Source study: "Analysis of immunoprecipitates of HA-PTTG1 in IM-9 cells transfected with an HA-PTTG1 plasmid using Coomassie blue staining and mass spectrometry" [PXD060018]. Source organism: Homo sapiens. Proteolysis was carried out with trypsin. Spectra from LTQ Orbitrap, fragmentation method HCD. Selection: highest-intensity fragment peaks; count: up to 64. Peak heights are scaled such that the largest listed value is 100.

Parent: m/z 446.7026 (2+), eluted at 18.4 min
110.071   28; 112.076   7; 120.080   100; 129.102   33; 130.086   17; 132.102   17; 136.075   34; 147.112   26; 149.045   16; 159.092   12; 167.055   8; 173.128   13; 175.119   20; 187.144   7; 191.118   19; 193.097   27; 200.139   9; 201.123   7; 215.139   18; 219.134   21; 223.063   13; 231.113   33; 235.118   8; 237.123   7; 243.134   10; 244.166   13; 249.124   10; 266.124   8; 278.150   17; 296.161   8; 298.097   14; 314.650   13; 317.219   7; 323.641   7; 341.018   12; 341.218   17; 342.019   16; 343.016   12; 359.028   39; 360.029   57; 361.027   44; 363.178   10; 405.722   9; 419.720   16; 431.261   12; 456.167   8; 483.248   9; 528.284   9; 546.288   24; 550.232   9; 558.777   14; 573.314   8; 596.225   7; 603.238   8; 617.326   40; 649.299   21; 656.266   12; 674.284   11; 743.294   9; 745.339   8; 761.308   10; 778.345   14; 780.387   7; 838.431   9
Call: FAC[Carbamidomethyl]HSASL
Confidence: 0.45
Precursor neutral mass: 891.391 Da
Ions assigned: 132.10 y1 | 219.13 y2 | 745.34 y7 | 603.24 b5 | 674.28 b6 | 761.31 b7 | 201.12 y2-H2O | 656.27 b6-H2O | 743.29 b7-H2O | 191.12 a2 | 456.17 AC[Carbamidomethyl]HS internal | 110.07 immonium H | 120.08 immonium F